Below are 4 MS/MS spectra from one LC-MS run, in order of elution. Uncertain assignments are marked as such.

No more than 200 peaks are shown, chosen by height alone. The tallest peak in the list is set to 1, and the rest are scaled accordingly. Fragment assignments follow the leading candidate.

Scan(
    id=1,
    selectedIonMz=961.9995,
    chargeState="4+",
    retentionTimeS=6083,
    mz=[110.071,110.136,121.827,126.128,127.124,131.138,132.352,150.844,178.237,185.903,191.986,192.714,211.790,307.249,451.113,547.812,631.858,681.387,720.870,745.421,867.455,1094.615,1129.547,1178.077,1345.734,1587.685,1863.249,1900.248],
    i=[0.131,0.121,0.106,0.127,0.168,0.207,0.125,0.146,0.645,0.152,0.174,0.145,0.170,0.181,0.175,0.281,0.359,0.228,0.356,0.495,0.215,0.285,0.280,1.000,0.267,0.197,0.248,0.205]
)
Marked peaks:
* 126.128 = reporter
* 127.124 = reporter
* 131.138 = reporter
* 547.812 = b8^2
* 631.858 = b10^2
* 681.387 = b11^2
* 745.421 = b12^2
* 867.455 = b6-NH3
* 1094.615 = b8
* 1129.547 = y18^2
* 1178.077 = y19^2
Peptide call: (tmt)-ERGPSQPLPAVQPSGPINMEETRPEGSYFSK(tmt) selected as M+1 (0.60)
Observed mass: 3843.969 Da (M+1 peak)

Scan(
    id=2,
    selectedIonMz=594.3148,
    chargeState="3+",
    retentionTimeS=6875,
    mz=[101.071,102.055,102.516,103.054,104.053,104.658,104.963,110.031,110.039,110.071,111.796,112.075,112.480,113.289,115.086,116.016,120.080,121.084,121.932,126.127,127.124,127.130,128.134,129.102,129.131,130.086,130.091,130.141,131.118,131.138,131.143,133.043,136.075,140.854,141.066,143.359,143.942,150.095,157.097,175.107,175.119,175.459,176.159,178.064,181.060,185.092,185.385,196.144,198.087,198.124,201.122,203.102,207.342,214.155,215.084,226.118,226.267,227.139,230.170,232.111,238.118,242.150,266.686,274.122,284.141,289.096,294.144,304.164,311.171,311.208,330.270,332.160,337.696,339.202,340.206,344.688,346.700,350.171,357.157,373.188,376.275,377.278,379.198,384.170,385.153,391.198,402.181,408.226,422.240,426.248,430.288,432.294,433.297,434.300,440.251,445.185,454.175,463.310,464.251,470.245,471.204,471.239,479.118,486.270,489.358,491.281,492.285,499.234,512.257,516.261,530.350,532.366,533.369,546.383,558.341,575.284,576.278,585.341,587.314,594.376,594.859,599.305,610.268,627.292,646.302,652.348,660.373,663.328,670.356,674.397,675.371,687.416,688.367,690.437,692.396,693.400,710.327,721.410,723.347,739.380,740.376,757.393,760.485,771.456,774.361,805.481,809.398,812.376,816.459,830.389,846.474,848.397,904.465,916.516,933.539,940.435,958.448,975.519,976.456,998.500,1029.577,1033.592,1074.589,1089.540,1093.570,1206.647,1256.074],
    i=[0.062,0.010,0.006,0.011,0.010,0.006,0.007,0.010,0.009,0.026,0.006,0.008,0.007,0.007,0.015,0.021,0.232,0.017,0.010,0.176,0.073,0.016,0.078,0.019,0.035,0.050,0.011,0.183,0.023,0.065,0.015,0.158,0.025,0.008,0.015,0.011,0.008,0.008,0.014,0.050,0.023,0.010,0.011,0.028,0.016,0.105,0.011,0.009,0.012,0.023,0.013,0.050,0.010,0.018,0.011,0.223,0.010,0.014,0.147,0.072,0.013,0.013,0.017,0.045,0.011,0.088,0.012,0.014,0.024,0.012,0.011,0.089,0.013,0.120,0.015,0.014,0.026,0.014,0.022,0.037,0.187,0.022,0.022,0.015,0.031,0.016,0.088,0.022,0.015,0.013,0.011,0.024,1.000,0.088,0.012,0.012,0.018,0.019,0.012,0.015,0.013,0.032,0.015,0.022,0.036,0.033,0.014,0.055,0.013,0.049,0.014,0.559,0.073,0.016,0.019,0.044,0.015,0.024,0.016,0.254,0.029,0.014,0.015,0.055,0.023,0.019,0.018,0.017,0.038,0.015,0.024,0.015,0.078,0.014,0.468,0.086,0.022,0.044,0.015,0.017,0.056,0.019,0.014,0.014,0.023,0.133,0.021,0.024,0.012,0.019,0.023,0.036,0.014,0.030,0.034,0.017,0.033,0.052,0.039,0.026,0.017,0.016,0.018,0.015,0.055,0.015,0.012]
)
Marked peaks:
* 101.071 = Q immonium
* 120.080 = F immonium
* 121.084 = F immonium iso1
* 126.127 = reporter
* 127.124 = reporter
* 127.130 = reporter
* 128.134 = reporter
* 129.102 = internal VG-CO
* 129.131 = reporter
* 130.141 = reporter
* 131.138 = reporter
* 131.143 = reporter
* 133.043 = C(cam) immonium
* 157.097 = internal VG
* 175.107 = a2
* 185.092 = b2-H2O
* 198.124 = internal PQ-CO
* 203.102 = b2
* 214.155 = internal QL-CO
* 226.118 = internal PQ
* 230.170 = cleaved tag
* 242.150 = internal QL
* 266.686 = y3^2
* 274.122 = internal LC(cam)
* 289.096 = internal C(cam)Q
* 332.160 = b3-H2O
* 339.202 = internal PQL
* 340.206 = internal PQL iso1
* 346.700 = y4^2
* 350.171 = b3
* 373.188 = internal FPQ
* 376.275 = y1
* 377.278 = y1 iso1
* 402.181 = internal QLC(cam)
* 433.297 = y2
* 434.300 = y2 iso1
* 486.270 = internal FPQL
* 499.234 = internal PQLC(cam)
* 532.366 = y3
* 533.369 = y3 iso1
* 575.284 = b5
* 627.292 = internal PQLC(cam)Q
* 660.373 = a6
* 670.356 = b6-H2O
* 675.371 = y4-NH3
* 688.367 = b6
* 692.396 = y4
* 693.400 = y4 iso1
* 740.376 = internal PQLC(cam)QL
* 805.481 = y5
* 830.389 = b7-H2O
* 848.397 = b7
* 916.516 = y6-NH3
* 933.539 = y6
* 958.448 = b8-H2O
* 976.456 = b8
* 1089.540 = b9
* 1093.570 = y7
* 1206.647 = y8
Peptide call: TTFPQLC(cam)QLC(cam)VGK(tmt) (0.99)
Modifications: carbamidomethylation on C7, carbamidomethylation on C10 and a TMT 6/10/11-plex tag on K13
Calculated monoisotopic mass: 1779.9215 Da
Observed mass: 1779.923 Da

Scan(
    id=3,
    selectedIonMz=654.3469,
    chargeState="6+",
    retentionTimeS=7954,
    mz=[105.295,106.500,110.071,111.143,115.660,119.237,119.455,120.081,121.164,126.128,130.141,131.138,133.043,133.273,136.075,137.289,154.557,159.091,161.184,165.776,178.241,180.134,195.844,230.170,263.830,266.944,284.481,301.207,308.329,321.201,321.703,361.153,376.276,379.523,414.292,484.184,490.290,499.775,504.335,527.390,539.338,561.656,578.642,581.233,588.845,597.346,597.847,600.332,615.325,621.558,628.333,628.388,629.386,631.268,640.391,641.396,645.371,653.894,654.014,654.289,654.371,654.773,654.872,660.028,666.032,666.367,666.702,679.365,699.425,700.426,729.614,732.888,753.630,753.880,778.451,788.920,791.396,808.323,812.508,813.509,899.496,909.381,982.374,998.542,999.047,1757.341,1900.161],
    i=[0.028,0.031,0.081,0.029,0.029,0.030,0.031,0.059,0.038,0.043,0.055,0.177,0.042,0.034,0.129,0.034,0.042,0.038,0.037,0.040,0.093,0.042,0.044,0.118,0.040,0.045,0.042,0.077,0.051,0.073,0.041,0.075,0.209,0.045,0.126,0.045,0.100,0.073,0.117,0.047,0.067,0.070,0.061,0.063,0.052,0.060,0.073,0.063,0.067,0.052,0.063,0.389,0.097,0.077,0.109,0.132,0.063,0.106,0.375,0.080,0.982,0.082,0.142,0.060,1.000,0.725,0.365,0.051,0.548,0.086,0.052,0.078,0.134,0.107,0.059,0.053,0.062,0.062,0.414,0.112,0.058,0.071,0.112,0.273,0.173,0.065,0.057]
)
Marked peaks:
* 110.071 = H immonium
* 120.081 = F immonium
* 126.128 = reporter
* 130.141 = reporter
* 131.138 = reporter
* 133.043 = C(cam) immonium
* 159.091 = W immonium
* 230.170 = cleaved tag
* 301.207 = b1
* 321.201 = y3^2
* 321.703 = y3^2 iso1
* 376.276 = y1
* 414.292 = b2
* 484.184 = internal PPC(cam)E
* 490.290 = y7^3
* 504.335 = y2
* 561.656 = y9^3
* 628.388 = b4
* 629.386 = b4 iso1
* 641.396 = y3
* 666.032 = y12^3
* 666.367 = y12^3 iso1
* 666.702 = y12^3 iso2
* 699.425 = b5
* 700.426 = b5 iso1
* 778.451 = y4
* 812.508 = b6
* 813.509 = b6 iso1
* 899.496 = y10^2
* 998.542 = y12^2
* 999.047 = y12^2 iso1
Peptide call: (tmt)-AIVDALPPPC(cam)ESAC(cam)TIPTDVDK(tmt)WFHHQK(tmt) selected as M+1 (0.90)
Modifications: a TMT 6/10/11-plex tag on the N-terminus, carbamidomethylation on C10, carbamidomethylation on C14, a TMT 6/10/11-plex tag on K22 and a TMT 6/10/11-plex tag on K28
Calculated monoisotopic mass: 3919.0369 Da
Observed mass: 3920.038 Da (M+1 peak)

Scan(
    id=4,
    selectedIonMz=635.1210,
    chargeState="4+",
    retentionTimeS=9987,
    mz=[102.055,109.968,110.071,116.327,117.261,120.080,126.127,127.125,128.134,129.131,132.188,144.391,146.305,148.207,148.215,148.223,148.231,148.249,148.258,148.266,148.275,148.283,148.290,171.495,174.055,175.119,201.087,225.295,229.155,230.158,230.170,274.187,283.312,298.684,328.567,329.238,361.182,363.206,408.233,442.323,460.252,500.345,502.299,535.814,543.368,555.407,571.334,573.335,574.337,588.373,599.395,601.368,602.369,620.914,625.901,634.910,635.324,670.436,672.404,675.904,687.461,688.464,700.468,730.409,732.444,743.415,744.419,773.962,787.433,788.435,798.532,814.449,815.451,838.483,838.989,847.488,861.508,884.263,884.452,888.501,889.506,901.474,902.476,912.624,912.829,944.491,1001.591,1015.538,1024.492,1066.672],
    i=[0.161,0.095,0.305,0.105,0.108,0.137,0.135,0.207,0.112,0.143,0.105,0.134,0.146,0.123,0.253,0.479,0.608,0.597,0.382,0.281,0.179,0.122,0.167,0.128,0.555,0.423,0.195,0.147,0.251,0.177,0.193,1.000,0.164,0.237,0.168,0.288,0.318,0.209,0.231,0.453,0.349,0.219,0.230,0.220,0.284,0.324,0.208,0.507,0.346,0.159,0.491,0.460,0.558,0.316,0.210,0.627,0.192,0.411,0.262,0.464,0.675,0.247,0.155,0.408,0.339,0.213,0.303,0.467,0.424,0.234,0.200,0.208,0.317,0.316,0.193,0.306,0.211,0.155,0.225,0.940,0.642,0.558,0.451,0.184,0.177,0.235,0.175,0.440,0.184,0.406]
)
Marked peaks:
* 102.055 = E immonium
* 110.071 = H immonium
* 120.080 = F immonium
* 126.127 = reporter
* 127.125 = reporter
* 128.134 = reporter
* 129.131 = reporter
* 175.119 = y1
* 230.170 = cleaved tag
* 274.187 = y2
* 442.323 = b2
* 502.299 = y4
* 543.368 = b3
* 601.368 = y5
* 602.369 = b9^2
* 675.904 = b10^2
* 730.409 = y6
* 732.444 = b11^2
* 773.962 = b12-H2O^2
* 838.483 = b13-H2O^2
* 838.989 = b13-H2O^2 iso1
* 847.488 = b13^2
* 1066.672 = b8
Peptide call: (tmt)-LVTLPEAIHFLTEIEVLDVR selected as M+1 (0.98)
Modifications: a TMT 6/10/11-plex tag on the N-terminus
Calculated monoisotopic mass: 2535.4515 Da
Observed mass: 2536.455 Da (M+1 peak)

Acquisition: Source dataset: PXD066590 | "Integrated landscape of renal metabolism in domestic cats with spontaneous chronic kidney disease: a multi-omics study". Taxon: Felis catus. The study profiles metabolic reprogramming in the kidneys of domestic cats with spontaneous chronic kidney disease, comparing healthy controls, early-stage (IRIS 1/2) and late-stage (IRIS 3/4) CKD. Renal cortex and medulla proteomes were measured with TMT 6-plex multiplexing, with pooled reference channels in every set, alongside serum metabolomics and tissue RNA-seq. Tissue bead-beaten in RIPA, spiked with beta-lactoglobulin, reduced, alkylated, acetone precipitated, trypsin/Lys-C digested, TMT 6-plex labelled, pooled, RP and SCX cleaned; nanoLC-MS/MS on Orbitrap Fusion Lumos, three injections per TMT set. Proteolysis was carried out with trypsin. Spectra from Orbitrap Fusion Lumos.